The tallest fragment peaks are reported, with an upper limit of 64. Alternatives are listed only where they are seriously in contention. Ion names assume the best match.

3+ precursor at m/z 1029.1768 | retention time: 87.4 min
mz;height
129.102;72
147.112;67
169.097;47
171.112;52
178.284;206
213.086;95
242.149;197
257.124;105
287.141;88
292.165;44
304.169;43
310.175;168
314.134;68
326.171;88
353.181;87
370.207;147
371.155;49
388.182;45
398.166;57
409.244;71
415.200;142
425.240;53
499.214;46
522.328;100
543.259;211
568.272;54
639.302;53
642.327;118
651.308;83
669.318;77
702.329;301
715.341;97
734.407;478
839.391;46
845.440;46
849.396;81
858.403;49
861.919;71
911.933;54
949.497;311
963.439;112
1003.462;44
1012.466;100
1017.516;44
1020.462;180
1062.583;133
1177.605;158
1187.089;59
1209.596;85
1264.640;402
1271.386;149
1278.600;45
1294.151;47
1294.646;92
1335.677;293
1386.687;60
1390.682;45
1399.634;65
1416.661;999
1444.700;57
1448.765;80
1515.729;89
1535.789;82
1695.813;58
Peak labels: 147.112 [y1 +K], 310.175 [y2 +Y], 409.244 [y3 +V], 522.328 [y4 +L], 734.407 [y6 +PD], 949.497 [y8 +SQ], 1062.583 [y9 +L], 1177.605 [y10 +D], 1264.640 [y11 +S], 1335.677 [y12 +A], 1448.765 [y13 +L], 1535.789 [y14 +S], 1695.813 [y15 +C(cam)], 1294.151 [y23^2], 1386.687 [y25^2 +GQ], 314.134 [b3 +TPD], 371.155 [b4 +G], 499.214 [b5 +Q], 669.318 [b7 +GL], 1020.462 [b10 +STY], 639.302 [b12^2 +KE], 1390.682 [b13 +L], 1012.466 [b19^2], 129.102 [y1-H2O], 292.165 [y2-H2O], 845.440 [y7-NH3], 651.308 [b7-H2O], 839.391 [b9-H2O], 1003.462 [b19-H2O^2], 171.112 [a2], 213.086 [int. PD], 326.171 [int. PDL], 398.166 [int. PDGQ], 425.240 [int. PDLV], 568.272 [int. PDGQGL], 1294.646 [y23^2 isotope]
Hits: {"TPDGQGLSTYKELC(cam)SLASDLSQPDLVYK": 0.99}
Formula: C134H213N33O48S | Share of listed intensity explained: 51% | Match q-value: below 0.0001 | Protein match: Proteasome adapter and scaffold protein ECM29 (ECPAS, Q5VYK3) | Location: 1057-1084 | Order taken from the database: T1-D3, G6-L7, S8-Y10, K11-E12, S21-Q22, P23-D24

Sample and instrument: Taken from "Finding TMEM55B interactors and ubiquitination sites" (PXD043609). Source organism: Homo sapiens. The sample: strain: U2OS; material: cells; genotype: overexpression of TMEM55B-GFP; extract: GFP immunoprecipitation, gel bands. Peptides were produced with trypsin as the protease. Mass spectrometer Orbitrap Fusion Lumos, fragmentation HCD.